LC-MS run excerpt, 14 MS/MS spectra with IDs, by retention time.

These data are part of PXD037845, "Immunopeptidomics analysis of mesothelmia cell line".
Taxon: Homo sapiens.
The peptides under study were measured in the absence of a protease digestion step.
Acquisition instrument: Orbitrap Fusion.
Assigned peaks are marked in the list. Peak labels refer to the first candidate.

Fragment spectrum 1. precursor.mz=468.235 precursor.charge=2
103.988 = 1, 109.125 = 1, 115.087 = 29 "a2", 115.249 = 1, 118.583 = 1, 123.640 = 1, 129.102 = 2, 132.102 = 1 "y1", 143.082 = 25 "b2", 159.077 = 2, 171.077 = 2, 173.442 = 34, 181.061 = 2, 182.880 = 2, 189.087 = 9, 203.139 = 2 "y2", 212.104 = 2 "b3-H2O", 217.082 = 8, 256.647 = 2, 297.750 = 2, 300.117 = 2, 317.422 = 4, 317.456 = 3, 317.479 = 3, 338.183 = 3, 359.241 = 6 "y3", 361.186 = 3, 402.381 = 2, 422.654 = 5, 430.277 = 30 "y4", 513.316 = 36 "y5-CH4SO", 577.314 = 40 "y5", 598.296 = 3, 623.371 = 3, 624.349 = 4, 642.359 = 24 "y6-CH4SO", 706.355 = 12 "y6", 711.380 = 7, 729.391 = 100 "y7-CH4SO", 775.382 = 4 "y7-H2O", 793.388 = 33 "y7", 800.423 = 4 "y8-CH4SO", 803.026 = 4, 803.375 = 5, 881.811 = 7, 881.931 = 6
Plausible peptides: {"AASEM(ox)ARAL": "confident, 99%"}
Modified residues: oxidation on M5; Calculated mass: 934.4542 Da; Explained intensity: 72%

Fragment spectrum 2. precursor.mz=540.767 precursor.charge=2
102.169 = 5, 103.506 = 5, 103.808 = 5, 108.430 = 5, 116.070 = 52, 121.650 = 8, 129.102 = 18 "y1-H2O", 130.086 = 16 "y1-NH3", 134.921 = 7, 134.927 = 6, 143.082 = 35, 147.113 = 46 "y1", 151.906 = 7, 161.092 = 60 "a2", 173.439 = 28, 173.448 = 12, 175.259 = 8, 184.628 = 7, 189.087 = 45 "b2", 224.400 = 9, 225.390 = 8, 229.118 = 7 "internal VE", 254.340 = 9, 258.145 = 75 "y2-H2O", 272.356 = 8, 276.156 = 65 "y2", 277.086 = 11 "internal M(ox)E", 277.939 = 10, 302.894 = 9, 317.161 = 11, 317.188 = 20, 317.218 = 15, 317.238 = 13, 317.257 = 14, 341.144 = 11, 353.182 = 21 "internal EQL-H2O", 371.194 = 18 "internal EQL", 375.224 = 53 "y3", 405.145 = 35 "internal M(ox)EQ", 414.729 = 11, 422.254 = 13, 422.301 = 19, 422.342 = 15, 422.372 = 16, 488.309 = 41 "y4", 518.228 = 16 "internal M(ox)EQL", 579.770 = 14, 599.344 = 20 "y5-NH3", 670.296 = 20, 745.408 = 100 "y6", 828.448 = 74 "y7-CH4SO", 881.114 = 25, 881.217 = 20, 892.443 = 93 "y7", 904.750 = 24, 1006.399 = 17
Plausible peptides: {"STM(ox)EQLVEK": "confident, 99%"}
Modified residues: oxidation on M3; Calculated mass: 1079.5169 Da; Explained intensity: 61%

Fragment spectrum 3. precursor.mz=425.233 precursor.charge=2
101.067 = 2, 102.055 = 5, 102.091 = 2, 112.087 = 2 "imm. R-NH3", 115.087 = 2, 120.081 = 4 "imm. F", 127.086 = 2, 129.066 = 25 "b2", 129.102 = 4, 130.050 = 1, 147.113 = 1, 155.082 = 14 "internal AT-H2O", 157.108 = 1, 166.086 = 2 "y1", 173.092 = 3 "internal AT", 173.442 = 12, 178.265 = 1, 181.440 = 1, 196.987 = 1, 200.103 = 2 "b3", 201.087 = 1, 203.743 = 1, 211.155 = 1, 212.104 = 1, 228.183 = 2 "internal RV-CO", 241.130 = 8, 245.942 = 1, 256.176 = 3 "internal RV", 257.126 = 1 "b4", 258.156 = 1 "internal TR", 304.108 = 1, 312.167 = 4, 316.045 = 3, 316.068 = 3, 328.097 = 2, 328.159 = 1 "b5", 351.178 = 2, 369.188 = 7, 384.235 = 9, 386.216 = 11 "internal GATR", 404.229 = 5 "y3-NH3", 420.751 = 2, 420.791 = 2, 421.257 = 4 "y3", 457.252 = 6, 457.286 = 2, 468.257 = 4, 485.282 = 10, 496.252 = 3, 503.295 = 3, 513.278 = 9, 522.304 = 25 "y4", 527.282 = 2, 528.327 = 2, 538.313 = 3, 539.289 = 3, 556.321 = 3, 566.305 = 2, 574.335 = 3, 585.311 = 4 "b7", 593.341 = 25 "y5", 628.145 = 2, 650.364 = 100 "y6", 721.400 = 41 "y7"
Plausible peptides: {"GAAGATRVF": "confident, 99%"}
Modified residues: none; Calculated mass: 848.4505 Da; Explained intensity: 66%

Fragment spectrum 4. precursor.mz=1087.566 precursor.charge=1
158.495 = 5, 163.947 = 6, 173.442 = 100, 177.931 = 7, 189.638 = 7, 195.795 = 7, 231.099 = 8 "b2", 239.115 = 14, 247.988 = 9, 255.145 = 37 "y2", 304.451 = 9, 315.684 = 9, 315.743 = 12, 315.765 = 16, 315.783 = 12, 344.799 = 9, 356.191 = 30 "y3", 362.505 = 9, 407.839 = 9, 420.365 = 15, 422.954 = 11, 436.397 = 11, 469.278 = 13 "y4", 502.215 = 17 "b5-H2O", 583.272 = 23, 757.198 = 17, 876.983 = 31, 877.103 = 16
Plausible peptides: {"TETSTVITHV": "fairly confident, 90%"}
Modified residues: none; Calculated mass: 1086.5557 Da; Explained intensity: 22%

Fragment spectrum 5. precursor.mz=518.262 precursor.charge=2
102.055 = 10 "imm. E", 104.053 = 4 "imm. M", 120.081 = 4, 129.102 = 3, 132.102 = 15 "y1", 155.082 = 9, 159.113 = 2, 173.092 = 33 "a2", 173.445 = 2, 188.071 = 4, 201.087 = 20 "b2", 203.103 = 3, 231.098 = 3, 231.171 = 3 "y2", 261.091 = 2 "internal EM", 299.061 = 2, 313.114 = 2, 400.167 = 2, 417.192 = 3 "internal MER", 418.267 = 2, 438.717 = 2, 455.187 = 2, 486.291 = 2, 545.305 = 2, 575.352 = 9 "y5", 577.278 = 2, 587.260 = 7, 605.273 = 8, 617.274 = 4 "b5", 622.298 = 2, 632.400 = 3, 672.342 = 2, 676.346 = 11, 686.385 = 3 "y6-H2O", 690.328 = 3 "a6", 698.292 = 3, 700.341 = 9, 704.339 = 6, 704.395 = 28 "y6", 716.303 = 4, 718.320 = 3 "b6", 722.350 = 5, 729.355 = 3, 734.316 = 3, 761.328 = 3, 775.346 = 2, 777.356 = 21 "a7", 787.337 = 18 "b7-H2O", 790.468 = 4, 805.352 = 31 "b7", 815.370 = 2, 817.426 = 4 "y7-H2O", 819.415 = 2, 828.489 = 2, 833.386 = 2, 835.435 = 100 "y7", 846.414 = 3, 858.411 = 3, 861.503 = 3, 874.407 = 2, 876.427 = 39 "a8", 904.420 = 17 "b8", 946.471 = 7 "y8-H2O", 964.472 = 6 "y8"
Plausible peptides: {"AEMERTSVL": "confident, 99%"}
Modified residues: none; Calculated mass: 1034.5066 Da; Explained intensity: 73%
Looks chimeric with: SSASALTGLTK, 2+, precursor 518.29. Ions: y4 418.267, y6 632.400, y8 790.468, y9 861.503

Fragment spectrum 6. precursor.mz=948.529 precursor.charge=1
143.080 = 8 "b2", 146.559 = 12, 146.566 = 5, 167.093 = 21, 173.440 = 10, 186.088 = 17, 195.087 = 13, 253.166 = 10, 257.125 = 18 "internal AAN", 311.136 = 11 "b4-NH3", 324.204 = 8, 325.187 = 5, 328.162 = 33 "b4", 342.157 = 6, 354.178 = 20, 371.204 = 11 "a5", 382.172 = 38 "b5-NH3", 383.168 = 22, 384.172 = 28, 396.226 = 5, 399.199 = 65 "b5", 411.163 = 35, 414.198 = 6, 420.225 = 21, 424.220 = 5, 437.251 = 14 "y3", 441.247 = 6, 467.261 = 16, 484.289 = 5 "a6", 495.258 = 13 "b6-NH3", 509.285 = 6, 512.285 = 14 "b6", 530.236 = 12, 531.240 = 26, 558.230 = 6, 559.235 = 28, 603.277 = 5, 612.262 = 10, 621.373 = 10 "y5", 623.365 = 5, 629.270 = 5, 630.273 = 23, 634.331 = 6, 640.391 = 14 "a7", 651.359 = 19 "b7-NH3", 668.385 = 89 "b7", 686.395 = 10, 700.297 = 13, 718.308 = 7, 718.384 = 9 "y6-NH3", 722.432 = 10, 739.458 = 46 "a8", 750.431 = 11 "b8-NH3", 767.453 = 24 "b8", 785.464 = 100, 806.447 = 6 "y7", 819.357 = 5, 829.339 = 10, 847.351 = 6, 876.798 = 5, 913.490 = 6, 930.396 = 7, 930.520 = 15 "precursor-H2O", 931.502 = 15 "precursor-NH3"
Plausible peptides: {"AAANAIRVY": "confident, 99%"}
Modified residues: none; Calculated mass: 947.5189 Da; Explained intensity: 46%

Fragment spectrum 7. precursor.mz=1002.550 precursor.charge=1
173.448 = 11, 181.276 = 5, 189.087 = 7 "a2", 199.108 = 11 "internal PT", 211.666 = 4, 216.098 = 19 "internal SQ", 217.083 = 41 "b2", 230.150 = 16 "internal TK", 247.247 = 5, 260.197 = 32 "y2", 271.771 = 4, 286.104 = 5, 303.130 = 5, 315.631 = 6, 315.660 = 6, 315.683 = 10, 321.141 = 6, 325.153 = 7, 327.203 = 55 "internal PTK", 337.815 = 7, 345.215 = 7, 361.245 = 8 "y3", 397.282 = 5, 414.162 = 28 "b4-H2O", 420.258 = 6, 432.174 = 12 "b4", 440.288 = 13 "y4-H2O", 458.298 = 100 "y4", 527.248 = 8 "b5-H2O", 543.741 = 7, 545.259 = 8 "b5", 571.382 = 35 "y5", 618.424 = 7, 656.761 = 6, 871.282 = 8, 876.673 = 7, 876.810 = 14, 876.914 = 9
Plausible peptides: {"SESQLPTKI": "confident, 99%"}
Modified residues: none; Calculated mass: 1001.5393 Da; Explained intensity: 72%

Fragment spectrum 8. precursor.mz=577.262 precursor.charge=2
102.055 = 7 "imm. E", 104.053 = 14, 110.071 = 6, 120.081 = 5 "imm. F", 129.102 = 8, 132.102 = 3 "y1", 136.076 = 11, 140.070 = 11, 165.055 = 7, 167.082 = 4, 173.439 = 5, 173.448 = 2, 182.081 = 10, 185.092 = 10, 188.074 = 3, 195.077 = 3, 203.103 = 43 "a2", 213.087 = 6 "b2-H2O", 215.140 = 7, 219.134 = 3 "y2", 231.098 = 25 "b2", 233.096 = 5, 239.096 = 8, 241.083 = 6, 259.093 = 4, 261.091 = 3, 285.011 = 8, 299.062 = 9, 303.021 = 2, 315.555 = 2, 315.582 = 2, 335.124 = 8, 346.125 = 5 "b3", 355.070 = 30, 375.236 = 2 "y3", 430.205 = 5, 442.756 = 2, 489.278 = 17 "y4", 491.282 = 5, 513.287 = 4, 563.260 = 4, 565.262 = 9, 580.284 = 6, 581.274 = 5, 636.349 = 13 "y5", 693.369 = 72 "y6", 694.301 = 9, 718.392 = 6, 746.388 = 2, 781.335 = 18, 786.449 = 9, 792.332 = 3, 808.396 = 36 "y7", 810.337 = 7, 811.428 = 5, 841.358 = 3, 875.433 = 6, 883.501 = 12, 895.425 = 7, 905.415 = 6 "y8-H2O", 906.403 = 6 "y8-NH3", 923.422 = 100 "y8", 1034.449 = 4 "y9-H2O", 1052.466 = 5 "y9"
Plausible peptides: {"TEDDGFNRSI": "confident, 99%"}
Modified residues: none; Calculated mass: 1152.5047 Da; Explained intensity: 53%

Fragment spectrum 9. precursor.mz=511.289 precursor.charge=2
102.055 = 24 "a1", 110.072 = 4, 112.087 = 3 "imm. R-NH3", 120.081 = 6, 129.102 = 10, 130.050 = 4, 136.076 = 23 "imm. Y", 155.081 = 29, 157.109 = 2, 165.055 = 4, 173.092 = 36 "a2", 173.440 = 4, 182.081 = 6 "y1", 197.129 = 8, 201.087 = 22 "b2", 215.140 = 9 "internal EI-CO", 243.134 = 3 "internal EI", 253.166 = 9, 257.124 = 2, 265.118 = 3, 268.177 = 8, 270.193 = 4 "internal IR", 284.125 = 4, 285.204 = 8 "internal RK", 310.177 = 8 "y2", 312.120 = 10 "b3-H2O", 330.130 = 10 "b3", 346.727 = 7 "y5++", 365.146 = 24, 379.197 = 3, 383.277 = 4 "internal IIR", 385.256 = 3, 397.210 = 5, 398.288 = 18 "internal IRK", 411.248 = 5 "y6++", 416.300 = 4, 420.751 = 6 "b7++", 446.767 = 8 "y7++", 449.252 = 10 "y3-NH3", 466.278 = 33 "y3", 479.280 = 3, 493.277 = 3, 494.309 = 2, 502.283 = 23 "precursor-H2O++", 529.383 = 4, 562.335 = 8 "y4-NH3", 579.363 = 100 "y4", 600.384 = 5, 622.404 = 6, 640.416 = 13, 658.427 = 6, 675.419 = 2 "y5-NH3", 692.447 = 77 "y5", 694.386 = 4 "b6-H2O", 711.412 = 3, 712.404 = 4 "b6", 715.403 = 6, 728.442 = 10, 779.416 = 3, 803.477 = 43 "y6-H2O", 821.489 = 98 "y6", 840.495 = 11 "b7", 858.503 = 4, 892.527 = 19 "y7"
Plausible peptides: {"EAEIIRKY": "confident, 99%"}
Modified residues: none; Calculated mass: 1020.5604 Da; Explained intensity: 76%

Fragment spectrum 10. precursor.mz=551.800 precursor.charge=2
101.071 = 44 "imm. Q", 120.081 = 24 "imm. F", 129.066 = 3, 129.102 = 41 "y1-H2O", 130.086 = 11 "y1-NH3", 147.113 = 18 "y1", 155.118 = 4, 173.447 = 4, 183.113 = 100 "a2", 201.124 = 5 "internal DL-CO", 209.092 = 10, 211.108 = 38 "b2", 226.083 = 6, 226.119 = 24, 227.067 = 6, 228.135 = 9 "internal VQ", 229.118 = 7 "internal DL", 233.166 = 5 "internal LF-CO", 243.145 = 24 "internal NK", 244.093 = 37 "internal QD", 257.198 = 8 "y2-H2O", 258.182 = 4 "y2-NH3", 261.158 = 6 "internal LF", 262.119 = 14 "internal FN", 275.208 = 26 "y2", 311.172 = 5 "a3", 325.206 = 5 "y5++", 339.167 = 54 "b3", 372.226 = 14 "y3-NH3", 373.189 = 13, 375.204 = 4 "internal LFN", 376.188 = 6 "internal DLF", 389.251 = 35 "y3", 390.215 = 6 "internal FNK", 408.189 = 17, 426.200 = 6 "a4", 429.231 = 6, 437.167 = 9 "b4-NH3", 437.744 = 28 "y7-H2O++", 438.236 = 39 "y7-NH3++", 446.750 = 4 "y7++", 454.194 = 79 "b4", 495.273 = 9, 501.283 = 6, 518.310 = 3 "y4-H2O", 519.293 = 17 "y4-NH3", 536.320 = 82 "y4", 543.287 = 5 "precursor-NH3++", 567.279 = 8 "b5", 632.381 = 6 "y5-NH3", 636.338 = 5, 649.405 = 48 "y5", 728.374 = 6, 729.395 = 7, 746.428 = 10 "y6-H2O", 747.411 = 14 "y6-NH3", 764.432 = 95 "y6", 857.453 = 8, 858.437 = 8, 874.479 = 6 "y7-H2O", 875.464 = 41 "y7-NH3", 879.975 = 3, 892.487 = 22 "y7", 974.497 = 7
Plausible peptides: {"(pyro)-QVQDLFNKK": "confident, 99%"}
Modified residues: cyclisation to pyroglutamate on the N-terminus; Calculated mass: 1101.5819 Da; Explained intensity: 87%

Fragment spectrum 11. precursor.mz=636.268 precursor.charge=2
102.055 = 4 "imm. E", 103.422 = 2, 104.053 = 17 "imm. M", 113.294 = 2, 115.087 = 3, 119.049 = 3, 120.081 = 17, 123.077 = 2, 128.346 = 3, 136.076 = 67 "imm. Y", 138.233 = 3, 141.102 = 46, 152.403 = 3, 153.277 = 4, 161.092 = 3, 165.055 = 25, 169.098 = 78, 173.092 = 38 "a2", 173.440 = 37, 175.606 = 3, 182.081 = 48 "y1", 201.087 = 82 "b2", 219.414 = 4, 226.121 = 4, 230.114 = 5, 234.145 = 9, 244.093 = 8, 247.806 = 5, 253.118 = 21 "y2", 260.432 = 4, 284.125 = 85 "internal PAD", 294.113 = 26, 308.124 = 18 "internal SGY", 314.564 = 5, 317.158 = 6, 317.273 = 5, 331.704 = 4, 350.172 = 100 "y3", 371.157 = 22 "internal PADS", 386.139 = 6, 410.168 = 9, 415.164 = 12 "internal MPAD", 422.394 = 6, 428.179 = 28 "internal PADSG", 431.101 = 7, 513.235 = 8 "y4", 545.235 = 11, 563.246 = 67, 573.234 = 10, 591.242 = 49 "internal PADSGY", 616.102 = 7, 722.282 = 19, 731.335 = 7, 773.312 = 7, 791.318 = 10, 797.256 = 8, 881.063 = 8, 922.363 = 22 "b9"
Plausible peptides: {"AEMPADSGYPAY": "fairly confident, 90%"}
Modified residues: none; Calculated mass: 1270.5176 Da; Explained intensity: 55%

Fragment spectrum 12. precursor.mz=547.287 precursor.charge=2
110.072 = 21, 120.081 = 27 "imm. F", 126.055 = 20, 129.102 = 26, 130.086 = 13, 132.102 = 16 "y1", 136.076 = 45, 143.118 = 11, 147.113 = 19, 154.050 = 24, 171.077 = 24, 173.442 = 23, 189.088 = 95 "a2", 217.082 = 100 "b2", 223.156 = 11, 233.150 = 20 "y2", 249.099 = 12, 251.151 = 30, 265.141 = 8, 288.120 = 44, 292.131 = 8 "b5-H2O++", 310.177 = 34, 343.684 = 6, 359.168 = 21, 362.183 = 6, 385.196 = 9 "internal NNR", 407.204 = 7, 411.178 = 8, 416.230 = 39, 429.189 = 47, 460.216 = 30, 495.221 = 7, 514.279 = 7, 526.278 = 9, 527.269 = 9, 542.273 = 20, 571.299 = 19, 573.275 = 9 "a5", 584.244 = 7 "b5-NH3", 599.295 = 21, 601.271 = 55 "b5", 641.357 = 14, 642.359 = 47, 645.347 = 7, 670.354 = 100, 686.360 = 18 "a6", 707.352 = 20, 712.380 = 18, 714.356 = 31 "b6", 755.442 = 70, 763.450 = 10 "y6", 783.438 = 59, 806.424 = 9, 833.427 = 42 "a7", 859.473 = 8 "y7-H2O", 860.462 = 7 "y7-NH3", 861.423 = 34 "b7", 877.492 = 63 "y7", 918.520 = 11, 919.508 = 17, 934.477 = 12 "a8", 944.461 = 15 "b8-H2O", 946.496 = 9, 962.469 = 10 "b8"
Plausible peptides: {"SENNRIFTL": "confident, 99%"}
Modified residues: none; Calculated mass: 1092.5564 Da; Explained intensity: 37%
Looks chimeric with: SEAVYQHLF, 2+, precursor 547.27. Ions: b3 288.120, y3 416.230, y5 707.352, y6 806.424

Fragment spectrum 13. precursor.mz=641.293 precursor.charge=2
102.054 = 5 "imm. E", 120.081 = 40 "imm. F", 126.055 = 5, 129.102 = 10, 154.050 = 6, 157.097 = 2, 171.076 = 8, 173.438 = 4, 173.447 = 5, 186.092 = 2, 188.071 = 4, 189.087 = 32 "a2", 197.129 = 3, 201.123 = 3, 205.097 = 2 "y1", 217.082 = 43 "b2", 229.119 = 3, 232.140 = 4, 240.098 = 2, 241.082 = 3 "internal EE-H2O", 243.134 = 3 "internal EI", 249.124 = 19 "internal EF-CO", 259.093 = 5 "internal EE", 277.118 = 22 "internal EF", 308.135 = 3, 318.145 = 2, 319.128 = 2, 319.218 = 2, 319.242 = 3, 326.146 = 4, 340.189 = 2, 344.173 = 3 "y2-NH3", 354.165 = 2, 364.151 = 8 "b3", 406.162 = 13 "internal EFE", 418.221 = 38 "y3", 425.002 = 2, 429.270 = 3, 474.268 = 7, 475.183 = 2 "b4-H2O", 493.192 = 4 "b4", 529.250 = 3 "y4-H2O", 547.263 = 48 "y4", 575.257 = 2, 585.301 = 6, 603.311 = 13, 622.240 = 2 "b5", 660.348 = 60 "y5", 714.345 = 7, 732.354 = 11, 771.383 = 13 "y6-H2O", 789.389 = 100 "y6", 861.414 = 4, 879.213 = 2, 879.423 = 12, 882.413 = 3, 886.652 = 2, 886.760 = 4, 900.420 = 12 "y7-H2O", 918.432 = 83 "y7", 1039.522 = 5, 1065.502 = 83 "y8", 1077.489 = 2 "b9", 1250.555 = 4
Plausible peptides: {"SEFEEIEGRW": "confident, 99%"}
Modified residues: none; Calculated mass: 1280.5673 Da; Explained intensity: 80%

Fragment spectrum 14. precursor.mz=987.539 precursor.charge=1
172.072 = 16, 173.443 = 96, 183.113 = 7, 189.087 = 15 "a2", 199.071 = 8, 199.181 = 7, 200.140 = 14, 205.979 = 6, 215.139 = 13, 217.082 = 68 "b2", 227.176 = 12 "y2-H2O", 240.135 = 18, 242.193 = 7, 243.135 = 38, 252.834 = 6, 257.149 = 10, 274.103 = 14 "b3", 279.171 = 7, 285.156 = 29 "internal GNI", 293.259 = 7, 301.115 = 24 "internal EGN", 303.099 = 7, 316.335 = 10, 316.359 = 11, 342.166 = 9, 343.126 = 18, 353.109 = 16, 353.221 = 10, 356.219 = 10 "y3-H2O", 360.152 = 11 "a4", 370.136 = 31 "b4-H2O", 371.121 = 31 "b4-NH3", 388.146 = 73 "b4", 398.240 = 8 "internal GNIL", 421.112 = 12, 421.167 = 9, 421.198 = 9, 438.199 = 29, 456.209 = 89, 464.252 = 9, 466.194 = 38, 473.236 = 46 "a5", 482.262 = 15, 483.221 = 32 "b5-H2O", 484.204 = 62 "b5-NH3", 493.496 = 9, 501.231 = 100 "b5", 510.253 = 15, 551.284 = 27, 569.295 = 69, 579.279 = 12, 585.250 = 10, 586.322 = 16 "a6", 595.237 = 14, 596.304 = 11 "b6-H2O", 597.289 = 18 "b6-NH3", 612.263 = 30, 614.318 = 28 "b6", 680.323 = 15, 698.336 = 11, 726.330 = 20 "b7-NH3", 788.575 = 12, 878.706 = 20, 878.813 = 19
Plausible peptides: {"SEGNILELL": "confident, 99%"}
Modified residues: none; Calculated mass: 986.5284 Da; Explained intensity: 45%